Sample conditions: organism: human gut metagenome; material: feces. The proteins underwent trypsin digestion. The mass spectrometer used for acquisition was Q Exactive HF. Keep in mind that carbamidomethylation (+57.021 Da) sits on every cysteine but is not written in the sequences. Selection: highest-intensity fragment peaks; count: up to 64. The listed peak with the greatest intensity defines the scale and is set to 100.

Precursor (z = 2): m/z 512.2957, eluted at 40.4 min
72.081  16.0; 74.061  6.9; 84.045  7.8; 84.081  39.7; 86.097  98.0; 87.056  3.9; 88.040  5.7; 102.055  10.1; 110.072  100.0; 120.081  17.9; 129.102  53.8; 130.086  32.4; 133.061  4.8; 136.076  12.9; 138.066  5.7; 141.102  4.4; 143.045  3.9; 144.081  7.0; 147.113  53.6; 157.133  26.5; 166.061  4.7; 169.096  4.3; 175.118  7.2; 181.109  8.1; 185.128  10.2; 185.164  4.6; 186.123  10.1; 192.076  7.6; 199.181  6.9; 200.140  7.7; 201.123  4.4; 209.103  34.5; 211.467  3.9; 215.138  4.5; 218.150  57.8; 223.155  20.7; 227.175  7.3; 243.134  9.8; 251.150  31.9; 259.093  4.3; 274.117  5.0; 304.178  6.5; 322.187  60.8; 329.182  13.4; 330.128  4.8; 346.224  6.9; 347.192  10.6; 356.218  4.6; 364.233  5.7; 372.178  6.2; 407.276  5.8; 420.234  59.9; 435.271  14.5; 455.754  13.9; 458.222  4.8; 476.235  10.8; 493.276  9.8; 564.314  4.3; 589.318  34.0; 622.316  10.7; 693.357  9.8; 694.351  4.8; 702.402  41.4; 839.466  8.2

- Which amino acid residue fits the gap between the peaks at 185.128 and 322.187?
  The spacing of 137.059 matches histidine (H), whose residue mass is 137.059.

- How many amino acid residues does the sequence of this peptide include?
  Peptide length = 9 residues.

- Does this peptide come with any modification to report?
  No reportable modification.

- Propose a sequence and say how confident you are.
  IAHLLEEAK
Probability correct: 0.99

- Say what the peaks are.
  Imm-E-H2O = 84.045 | Imm-K-NH3 = 84.081 | Imm-L/I = 86.097 | Imm-E = 102.055 | Imm-H = 110.072 | y1-H2O = 129.102 | y1-NH3 = 130.086 | y1 = 147.113 | a2 = 157.133 | internal-AH-CO = 181.109 | b2 = 185.128 | internal-LL-CO = 199.181 | y2-H2O = 200.140 | y2-NH3 = 201.123 | internal-AH = 209.103 | internal-LE-CO = 215.138 | y2 = 218.150 | internal-HL-CO = 223.155 | internal-LL = 227.175 | internal-LE = 243.134 | internal-HL = 251.150 | internal-EE = 259.093 | b3-H2O = 304.178 | b3 = 322.187 | y3-H2O = 329.182 | internal-EEA = 330.128 | y3 = 347.192 | internal-LLE = 356.218 | internal-HLL = 364.233 | internal-LEE = 372.178 | a4 = 407.276 | y7++ = 420.234 | b4 = 435.271 | y8++ = 455.754 | y4-H2O = 458.222 | y4 = 476.235 | internal-HLLE = 493.276 | y5 = 589.318 | y6 = 702.402 | y7 = 839.466